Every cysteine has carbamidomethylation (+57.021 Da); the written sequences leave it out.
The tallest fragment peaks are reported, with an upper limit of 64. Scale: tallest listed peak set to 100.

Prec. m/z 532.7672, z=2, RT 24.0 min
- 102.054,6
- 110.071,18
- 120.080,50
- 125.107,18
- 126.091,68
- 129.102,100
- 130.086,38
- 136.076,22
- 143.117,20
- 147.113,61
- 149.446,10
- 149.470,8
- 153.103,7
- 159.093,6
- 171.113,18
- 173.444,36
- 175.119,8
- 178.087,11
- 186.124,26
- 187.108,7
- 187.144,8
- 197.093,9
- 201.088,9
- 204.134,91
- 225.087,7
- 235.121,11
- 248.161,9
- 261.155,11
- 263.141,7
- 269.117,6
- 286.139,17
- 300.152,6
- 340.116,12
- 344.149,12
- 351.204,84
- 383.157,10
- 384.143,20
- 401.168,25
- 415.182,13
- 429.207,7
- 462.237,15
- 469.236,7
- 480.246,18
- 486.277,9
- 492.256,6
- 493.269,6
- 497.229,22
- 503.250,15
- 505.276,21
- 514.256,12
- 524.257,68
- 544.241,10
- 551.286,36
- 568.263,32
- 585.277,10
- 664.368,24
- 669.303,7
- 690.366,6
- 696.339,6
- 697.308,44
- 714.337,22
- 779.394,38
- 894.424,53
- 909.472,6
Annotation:
  102.054 immonium E
  120.080 immonium F
  129.102 y1-H2O
  130.086 y1-NH3
  143.117 a1
  147.113 y1
  171.113 b1
  186.124 y2-H2O
  187.108 y2-NH3
  201.088 AE internal
  204.134 y2
  269.117 b2-NH3
  286.139 b2
  344.149 DDI internal
  351.204 y3
  383.157 b3-H2O
  384.143 b3-NH3
  401.168 b3
  415.182 DDIA internal
  462.237 y4-H2O
  480.246 y4
  497.229 b4-NH3
  514.256 b4
  524.257 prec-NH3^2
  551.286 y5
  568.263 b5-NH3
  664.368 y6
  697.308 b6-NH3
  714.337 b6
  779.394 y7
  894.424 y8
Candidates, best first:
#1 [Acetyl]-KDDIAEFGK | probable
PTMs: acetylation on the N-terminus; Formula: C47H73N11O17; Precursor error: +1.2 ppm; Matched intensity: 71%; Bonds covered: 8 of 8; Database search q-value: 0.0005; Residues whose order the peaks leave open: none

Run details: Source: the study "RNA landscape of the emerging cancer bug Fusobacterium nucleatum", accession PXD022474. The sample is from Fusobacterium nucleatum subsp. nucleatum ATCC 23726. Conditions of this sample: strain: ATCC 23726. The peptides result from digestion with trypsin. Instrument and fragmentation method: Orbitrap Fusion, HCD.